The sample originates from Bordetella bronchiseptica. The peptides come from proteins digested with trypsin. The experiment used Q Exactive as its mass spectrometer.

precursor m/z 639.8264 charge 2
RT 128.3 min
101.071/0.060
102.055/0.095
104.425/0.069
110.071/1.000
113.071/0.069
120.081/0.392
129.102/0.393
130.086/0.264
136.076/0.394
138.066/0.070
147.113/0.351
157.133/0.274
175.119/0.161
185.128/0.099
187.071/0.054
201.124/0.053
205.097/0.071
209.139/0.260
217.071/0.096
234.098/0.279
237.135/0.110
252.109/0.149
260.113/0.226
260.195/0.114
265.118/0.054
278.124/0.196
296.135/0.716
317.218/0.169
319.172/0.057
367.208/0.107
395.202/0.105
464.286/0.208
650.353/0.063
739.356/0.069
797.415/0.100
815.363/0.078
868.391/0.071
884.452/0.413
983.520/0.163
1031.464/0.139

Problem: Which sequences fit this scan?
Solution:
  GTHVSFGEFGLK (confidence 0.99)

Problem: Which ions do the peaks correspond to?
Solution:
- 102.055: imm(E)
- 110.071: imm(H)
- 120.081: imm(F)
- 129.102: y1-H2O
- 130.086: y1-NH3
- 147.113: y1
- 187.071: internal GE
- 205.097: internal FG
- 209.139: internal HV-CO
- 237.135: internal HV
- 260.195: y2
- 278.124: b3-H2O
- 296.135: b3
- 317.218: y3
- 367.208: a4
- 395.202: b4
- 464.286: y4
- 650.353: y6
- 797.415: y7
- 815.363: b8
- 884.452: y8
- 983.520: y9